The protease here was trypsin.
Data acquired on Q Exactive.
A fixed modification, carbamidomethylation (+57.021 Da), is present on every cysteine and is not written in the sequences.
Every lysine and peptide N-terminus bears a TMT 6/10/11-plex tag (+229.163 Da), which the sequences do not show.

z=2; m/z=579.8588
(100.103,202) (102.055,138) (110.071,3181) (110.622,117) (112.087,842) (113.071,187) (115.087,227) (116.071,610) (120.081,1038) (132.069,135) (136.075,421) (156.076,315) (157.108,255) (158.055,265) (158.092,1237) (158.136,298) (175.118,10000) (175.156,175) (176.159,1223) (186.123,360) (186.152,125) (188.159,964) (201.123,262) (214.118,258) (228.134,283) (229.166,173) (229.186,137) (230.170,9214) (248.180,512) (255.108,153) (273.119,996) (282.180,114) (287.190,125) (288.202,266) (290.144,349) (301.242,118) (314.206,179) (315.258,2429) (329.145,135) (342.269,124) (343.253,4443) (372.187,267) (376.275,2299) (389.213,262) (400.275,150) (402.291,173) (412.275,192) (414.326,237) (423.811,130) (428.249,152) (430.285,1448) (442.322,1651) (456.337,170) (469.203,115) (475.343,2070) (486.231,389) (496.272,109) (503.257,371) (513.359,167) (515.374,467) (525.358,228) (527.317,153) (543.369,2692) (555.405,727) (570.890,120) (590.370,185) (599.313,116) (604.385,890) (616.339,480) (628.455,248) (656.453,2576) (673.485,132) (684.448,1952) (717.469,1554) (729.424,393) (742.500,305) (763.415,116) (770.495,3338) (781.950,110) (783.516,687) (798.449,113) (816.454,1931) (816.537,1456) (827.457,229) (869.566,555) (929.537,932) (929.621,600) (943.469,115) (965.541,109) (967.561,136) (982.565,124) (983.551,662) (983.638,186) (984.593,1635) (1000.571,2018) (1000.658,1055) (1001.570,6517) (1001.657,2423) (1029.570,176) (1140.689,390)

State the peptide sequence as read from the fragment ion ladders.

The precursor m/z of 579.8588 at charge 2+ translates to a neutral mass of 1157.703 Da.

The y ions, taken from the C-terminus, build up from water plus a proton (19.018):
y1 175.118: +156.100 = R
y2 290.144: +115.026 = D
y3 389.213: +99.069 = V
y4 503.257: +114.044 = N
y5 616.339: +113.082 = L/I
y6 729.424: +113.085 = L/I
y7 816.454: +87.030 = S
Mass difference, last y ion to MH+: 342.26 = L/I with the terminal +229.16

b ladder as read from the N-terminus, with a proton (1.007) as the base:
b1 343.253: +342.246 = L/I with the terminal +229.16
b2 430.285: +87.032 = S
b3 543.369: +113.084 = L/I
b4 656.453: +113.084 = L/I
b5 770.495: +114.042 = N
b6 869.566: +99.071 = V
b7 984.593: +115.027 = D
Remaining mass between the last b ion and MH+ - H2O: 156.11 = R

LSLLNVDR, calculated mass 1157.697 Da, is the peptide that was matched. Telling L from I takes more than these masses.

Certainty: 99%
Ions assigned: 175.118 y1; 230.170 intact tag; 343.253 b1; 770.495 b5; 543.369 b3; 656.453 b4; 315.258 a1; 816.454 y7; 984.593 b7; 430.285 b2; 158.092 y1-NH3; 273.119 y2-NH3; 112.087 immonium R-NH3; 869.566 b6; 616.339 y5; 515.374 a3; 729.424 y6; 486.231 y4-NH3; 503.257 y4; 186.123 internal-NV-CO; 290.144 y2; 742.500 a5; 228.134 internal-LN; 372.187 y3-NH3; 201.123 internal-SL; 389.213 y3; 214.118 internal-NV; 157.108 y1-H2O; 628.455 a4; 525.358 b3-H2O; 412.275 b2-H2O; 314.206 internal-SLL; 402.291 a2; 428.249 internal-SLLN; 967.561 b7-NH3; 329.145 internal-NVD; 599.313 y5-NH3; 798.449 y7-H2O